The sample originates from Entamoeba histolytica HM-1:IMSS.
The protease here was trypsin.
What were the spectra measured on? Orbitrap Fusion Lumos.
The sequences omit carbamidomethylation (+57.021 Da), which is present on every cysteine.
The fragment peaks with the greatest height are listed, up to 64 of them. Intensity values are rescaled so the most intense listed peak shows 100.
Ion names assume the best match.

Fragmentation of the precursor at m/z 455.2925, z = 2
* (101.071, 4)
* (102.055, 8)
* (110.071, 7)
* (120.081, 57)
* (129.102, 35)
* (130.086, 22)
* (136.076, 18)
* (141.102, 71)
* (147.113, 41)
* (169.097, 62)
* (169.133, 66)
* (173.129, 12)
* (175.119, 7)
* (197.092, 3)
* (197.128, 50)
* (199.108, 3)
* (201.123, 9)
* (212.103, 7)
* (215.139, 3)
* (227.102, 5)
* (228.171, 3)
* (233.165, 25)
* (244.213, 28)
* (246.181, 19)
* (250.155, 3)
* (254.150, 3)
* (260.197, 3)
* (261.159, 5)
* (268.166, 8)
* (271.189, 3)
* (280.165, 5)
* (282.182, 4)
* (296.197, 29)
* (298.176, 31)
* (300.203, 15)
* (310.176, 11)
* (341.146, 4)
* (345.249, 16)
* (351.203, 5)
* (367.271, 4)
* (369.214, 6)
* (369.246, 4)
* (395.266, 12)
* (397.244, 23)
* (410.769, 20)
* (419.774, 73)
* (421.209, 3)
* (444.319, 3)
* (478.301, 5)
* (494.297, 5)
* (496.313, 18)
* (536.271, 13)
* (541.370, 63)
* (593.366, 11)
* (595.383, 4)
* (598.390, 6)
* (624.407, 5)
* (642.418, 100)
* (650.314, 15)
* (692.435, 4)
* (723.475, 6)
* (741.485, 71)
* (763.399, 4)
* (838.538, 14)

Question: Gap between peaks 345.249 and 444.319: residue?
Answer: The spacing of 99.070 matches valine (V), whose residue mass is 99.068.

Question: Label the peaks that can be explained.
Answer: 129.102 y1-H2O+, 130.086 y1-NH3+, 141.102 a2+, 147.113 y1+, 169.097 b2+, 169.133 int PV-CO, 173.129 int VT-CO, 197.128 int PV, 199.108 int TP, 201.123 int VT, 228.171 y2-H2O+, 246.181 y2+, 250.155 b3-H2O+, 268.166 b3+, 271.189 y5++, 280.165 int PVT-H2O, 296.197 int PVV, 298.176 int PVT, 345.249 y3+, 351.203 b4-H2O+, 369.214 b4+, 395.266 int PVVV, 397.244 int VTPV, 410.769 y8-H2O++, 419.774 y8++, 444.319 y4+, 494.297 int PVTPV, 541.370 y5+, 593.366 int PVTPVV, 624.407 y6-H2O+, 642.418 y6+, 723.475 y7-H2O+, 741.485 y7+, 838.538 y8+

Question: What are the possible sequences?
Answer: APVTPVVVK
Certainty: very high

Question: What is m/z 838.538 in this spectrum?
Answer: The signal at m/z 838.538 corresponds to y8+, namely the last 8 residues (PVTPVVVK), charge 1+.